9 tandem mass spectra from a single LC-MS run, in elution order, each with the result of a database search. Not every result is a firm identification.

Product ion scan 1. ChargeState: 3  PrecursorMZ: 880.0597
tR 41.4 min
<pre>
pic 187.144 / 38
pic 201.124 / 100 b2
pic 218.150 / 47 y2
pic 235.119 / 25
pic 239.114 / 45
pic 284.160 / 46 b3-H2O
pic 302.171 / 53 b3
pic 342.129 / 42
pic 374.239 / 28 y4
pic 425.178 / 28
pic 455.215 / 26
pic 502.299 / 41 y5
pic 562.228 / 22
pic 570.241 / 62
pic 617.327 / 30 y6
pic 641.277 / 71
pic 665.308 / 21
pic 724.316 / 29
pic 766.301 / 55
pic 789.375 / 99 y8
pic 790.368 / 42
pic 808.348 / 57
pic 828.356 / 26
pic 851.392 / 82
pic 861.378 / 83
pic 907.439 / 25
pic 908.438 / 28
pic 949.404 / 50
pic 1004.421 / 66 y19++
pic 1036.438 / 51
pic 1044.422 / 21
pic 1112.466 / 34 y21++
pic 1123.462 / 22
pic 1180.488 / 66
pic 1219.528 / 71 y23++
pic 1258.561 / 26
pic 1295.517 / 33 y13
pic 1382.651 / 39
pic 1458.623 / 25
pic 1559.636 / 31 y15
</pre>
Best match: TVTISEPHN[+0.9840]VTYNGSSC[+58.0055]GDDQGVAK - 0.70; or TVTISEPHNVTYN[+0.9840]GSSC[+58.0055]GDDQGVAK - 0.10

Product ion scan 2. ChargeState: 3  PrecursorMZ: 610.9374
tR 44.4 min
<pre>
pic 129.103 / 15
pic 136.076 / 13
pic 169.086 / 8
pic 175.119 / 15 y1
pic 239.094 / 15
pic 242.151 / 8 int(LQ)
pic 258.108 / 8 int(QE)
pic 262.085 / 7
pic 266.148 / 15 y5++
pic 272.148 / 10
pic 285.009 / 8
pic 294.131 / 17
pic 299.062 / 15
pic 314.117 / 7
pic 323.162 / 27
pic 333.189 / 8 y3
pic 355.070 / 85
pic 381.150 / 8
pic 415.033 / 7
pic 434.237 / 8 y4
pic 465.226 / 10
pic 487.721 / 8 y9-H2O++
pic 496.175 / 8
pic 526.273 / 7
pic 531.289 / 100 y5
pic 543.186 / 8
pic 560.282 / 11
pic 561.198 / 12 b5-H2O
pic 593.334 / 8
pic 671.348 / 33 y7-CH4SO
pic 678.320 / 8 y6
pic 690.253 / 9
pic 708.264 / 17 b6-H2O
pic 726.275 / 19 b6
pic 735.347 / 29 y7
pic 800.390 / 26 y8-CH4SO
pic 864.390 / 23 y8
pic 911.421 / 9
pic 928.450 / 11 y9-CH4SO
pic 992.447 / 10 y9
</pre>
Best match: C[+58.0055]TNTTFLQEGM[+15.9949]PTSAR - 0.90
Protein: Integrin beta (Itgb1, G3HZ55)

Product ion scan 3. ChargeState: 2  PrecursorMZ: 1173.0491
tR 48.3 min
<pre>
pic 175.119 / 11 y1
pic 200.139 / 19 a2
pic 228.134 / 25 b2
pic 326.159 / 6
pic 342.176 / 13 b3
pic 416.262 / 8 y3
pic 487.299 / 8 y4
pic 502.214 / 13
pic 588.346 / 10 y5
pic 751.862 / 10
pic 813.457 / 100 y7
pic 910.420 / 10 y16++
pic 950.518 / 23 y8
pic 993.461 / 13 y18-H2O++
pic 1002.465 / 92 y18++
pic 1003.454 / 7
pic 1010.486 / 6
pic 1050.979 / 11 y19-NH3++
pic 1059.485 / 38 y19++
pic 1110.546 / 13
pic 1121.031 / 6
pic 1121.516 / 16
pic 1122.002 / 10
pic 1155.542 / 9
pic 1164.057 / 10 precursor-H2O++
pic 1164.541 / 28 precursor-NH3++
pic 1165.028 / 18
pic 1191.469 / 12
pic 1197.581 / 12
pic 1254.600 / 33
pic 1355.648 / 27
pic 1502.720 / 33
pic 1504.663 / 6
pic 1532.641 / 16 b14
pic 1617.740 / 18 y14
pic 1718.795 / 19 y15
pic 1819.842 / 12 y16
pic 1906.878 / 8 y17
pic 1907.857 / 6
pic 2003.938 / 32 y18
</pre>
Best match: NINPSTTNFTGSC[+58.0055]HPQTAQLR - 0.90

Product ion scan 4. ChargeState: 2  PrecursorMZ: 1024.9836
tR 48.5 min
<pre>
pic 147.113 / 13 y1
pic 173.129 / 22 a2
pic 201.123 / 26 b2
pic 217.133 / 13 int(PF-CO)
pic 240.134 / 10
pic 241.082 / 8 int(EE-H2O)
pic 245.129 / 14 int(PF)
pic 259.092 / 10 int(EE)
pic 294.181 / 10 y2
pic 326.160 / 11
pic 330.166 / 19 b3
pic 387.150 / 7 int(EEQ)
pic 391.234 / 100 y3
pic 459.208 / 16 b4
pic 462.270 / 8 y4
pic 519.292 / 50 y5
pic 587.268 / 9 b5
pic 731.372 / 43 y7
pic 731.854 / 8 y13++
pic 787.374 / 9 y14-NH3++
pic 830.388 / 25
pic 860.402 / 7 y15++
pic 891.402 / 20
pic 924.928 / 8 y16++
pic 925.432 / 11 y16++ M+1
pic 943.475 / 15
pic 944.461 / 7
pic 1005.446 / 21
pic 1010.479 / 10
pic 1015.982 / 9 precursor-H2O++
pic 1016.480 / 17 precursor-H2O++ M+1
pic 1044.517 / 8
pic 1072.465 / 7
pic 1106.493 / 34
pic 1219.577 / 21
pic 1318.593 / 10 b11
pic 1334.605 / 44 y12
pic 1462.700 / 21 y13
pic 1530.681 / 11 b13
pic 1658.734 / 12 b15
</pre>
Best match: SLEEQKNLTNC[+58.0055]PDGAPFK - 0.90

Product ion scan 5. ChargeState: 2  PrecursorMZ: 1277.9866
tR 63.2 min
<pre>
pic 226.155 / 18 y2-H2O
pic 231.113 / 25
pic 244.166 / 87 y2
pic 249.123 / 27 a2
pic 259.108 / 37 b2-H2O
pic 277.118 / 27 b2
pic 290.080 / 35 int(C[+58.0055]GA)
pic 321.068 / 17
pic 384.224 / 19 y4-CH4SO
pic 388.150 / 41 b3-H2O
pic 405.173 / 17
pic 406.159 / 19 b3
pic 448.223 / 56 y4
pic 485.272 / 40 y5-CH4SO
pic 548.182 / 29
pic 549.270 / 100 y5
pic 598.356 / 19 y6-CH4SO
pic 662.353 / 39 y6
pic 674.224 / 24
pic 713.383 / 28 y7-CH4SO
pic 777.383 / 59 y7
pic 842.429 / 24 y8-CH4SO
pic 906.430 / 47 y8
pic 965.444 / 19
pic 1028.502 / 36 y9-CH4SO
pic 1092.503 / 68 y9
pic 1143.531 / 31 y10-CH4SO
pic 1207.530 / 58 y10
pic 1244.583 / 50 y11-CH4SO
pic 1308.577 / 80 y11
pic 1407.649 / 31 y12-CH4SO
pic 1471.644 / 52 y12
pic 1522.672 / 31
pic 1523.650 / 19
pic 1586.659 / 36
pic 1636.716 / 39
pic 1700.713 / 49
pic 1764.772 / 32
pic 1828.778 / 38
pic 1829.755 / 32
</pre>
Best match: EFEC[+58.0055]C[+58.0055]GANNYTDWEN[+0.9840]ITGM[+15.9949]PK - 0.90

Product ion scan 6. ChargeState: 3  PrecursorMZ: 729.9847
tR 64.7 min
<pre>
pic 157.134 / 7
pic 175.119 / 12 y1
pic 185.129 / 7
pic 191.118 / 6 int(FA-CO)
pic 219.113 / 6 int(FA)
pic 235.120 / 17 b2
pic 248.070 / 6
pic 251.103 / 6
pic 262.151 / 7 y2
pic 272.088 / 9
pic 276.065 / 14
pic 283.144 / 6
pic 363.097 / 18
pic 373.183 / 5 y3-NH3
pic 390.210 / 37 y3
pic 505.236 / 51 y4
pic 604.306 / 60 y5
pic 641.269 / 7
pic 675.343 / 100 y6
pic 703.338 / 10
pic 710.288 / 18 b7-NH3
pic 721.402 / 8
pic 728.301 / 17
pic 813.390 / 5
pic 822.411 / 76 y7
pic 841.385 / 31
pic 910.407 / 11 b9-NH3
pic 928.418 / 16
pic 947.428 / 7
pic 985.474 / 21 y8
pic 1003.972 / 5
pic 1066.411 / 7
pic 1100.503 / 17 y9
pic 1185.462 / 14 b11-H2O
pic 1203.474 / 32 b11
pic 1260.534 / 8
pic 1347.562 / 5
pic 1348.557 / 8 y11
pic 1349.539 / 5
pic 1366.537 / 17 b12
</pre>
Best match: HPGNFSSLSC[+58.0055]DYFAVN[+0.9840]QSR - 0.90

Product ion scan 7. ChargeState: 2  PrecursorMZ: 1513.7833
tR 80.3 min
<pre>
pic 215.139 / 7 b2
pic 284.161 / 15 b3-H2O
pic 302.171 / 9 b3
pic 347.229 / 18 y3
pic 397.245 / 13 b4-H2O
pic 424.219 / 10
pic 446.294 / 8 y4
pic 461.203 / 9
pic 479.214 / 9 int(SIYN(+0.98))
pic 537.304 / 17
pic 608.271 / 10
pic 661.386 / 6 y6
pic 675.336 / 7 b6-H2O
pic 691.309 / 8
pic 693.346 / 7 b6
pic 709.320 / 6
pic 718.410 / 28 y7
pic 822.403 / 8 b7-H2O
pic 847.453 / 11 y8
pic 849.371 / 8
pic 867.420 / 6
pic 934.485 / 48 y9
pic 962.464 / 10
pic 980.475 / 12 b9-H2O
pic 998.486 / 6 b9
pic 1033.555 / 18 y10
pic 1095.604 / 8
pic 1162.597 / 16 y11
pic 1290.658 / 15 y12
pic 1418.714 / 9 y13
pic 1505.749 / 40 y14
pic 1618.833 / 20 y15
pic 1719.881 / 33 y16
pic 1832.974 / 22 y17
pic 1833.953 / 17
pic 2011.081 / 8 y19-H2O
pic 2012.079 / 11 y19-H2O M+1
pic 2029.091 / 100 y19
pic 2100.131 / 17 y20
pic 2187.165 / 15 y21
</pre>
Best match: TLSIYN(+0.98)FSAPVLTLSQQEVSEGSQVTVK - 0.98
Precursor mass error: +0.8 ppm; Protein: Intercellular adhesion molecule 1 (ICAM1, Q9ERF7); Stretches of unproven order: T1-L2, I4-N6, P10-V11, S23-Q24, T26-K28

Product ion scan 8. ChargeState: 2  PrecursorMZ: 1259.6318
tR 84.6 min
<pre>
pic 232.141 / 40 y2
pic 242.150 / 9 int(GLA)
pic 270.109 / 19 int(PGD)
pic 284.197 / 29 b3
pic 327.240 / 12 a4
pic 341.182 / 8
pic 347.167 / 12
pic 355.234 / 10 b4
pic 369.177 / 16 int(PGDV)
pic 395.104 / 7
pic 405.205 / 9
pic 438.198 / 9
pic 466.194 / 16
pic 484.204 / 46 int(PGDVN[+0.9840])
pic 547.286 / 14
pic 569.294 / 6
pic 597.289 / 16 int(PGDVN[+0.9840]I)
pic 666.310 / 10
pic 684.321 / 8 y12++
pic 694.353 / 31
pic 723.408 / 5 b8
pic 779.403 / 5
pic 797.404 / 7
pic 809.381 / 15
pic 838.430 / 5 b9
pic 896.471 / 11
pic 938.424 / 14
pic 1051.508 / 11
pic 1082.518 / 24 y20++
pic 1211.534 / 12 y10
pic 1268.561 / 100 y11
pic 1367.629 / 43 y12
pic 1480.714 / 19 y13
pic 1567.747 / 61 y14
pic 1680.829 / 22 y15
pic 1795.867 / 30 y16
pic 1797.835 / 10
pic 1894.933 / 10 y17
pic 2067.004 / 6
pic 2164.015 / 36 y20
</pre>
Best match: LGLAPGDVN[+0.9840]ISLVGC[+58.0055]IEDFSINGR - 0.80; or LGLAPGDVNISLVGC[+58.0055]IEDFSIN[+0.9840]GR - 0.10

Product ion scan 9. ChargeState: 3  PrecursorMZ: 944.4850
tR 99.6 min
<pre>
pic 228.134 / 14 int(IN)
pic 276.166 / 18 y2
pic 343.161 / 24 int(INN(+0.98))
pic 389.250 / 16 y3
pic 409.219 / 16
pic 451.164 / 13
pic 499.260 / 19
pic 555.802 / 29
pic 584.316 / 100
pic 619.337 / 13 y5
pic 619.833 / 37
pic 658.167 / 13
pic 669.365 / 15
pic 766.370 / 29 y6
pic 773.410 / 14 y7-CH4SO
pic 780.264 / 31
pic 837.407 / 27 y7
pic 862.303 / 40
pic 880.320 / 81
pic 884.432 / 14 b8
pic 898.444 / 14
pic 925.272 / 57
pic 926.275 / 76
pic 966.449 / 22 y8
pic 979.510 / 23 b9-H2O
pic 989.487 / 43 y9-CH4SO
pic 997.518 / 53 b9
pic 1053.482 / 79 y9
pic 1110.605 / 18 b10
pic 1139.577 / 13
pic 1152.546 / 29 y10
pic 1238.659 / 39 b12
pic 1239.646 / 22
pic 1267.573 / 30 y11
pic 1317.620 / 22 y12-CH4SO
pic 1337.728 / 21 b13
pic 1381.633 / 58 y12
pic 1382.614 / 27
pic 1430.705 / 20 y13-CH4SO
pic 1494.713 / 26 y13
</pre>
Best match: VPIQTN(+0.98)ETLLGAVINN(+0.98)VSEAM(+15.99)ETLTR - 0.90; or VPIQTN(+0.98)ETLLGAVIN(+0.98)NVSEAM(+15.99)ETLTR - 0.05
Precursor mass error: +2.2 ppm; Stretches of unproven order: V1-T8, G11-A12, E22-T23, T25-R26

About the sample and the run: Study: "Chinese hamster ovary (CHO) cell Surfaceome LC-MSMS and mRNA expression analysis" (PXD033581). Source species: Cricetulus griseus. Experimental condition: strain: CHO cells; material: cells; extract: cell surface capture N-glycopeptides (biotin hydrazide, streptavidin, PNGaseF release). Digest: trypsin. The experiment used Q Exactive HF-X as its mass spectrometer.